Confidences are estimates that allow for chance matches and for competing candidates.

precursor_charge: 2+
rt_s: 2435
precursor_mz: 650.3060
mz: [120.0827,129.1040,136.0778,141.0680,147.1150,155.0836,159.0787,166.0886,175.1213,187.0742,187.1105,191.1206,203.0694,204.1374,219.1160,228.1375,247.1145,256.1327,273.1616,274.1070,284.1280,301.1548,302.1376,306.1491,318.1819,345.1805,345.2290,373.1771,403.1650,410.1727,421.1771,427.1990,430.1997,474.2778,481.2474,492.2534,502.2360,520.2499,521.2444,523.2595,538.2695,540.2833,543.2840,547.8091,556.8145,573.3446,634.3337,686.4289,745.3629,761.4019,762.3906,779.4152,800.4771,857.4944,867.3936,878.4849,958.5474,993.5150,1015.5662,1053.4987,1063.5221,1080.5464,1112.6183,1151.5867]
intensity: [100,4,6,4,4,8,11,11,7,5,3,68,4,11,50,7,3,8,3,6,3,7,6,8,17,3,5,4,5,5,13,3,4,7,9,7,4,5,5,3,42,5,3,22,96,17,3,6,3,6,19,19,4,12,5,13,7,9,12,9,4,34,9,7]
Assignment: VM(+15.99)SVTDFAEER
Est. probability: 0.90
Elemental formula: C54H86N14O21S
Calculated mass: 1298.5813 Da
Backbone bonds with an ion: 3 of 10
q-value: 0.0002
From protein: Ribosome maturation factor RimM (rimM, A0A1D2JXD1)
Protein positions: 22-32
Species: Brochothrix thermosphacta
Identified fragments:
m/z 175.1213: y1
m/z 1053.4987: y9
m/z 247.1145: b2
m/z 867.3936: b8
m/z 219.1160: a2
m/z 306.1491: a3
m/z 120.0827: imm. F

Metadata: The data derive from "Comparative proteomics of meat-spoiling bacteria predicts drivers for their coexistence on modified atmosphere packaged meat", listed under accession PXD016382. Sample conditions: material: bacterial cells; medium: meat simulation medium; time: exponential growth phase. Protein digestion was performed with trypsin. Spectra were acquired by HCD fragmentation; the instrument was Q Exactive HF-X.